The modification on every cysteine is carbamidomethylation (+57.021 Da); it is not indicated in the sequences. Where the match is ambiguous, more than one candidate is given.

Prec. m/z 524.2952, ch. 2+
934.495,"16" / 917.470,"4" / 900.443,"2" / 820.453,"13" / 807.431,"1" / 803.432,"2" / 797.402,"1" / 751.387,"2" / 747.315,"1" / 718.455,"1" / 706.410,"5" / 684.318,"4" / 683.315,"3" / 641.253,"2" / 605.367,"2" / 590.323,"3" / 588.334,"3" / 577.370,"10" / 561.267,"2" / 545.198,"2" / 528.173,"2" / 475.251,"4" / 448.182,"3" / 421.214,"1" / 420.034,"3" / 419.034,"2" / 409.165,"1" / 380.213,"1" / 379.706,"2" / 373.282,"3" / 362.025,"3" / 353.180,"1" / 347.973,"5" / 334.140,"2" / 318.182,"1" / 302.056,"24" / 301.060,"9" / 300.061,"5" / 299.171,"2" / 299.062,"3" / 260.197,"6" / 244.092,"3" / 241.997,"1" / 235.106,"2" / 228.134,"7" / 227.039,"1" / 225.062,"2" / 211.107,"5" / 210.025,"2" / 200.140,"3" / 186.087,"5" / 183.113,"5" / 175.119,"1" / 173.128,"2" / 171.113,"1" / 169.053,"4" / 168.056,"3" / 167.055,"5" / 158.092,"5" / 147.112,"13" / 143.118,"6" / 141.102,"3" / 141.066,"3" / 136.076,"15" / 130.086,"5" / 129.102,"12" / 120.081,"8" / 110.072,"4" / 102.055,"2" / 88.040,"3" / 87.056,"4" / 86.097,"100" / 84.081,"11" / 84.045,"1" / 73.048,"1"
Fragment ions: 84.045 -> Imm-E-18; 84.081 -> Imm-K-17; 86.097 -> Imm-L/I; 87.056 -> Imm-N; 102.055 -> Imm-E; 120.081 -> Imm-F; 129.102 -> y1-18; 130.086 -> y1-17; 147.112 -> y1; 200.140 -> a2; 211.107 -> b2-17; 228.134 -> b2; 244.092 -> internal NE; 260.197 -> y2; 318.182 -> internal GFI; 334.140 -> internal EGF; 373.282 -> y3; 448.182 -> internal NEGF; 577.370 -> y5; 706.410 -> y6; 803.432 -> y7-17; 820.453 -> y7; 917.470 -> y8-17; 934.495 -> y8
Suggested sequence: INNEGFIIK - 0.99
PTMs: none | Elemental formula: C48H78N12O14 | Calculated monoisotopic mass: 1046.5760 Da | Precursor mass error: -0.2 ppm | Intensity explained: 58% | Protein match: Xylan alpha-1,2-glucuronidase (SAMN05444388_12217, A0A1M5W2L5) | Species: Flavobacterium johnsoniae

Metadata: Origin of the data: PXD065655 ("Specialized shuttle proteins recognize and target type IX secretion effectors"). The specimen is from Flavobacterium johnsoniae. Sample details: strain: CJ1827 (streptomycin-resistant derivative of ATCC 17061); material: cell lysate; medium: Casitone Yeast Extract (CYE); extract: anti-GFP co-immunoprecipitation after DSSO cross-linking. Digest: trypsin. Instrument of acquisition: Q Exactive Plus. The software merged each recognised isotope cluster into one peak at charge 1.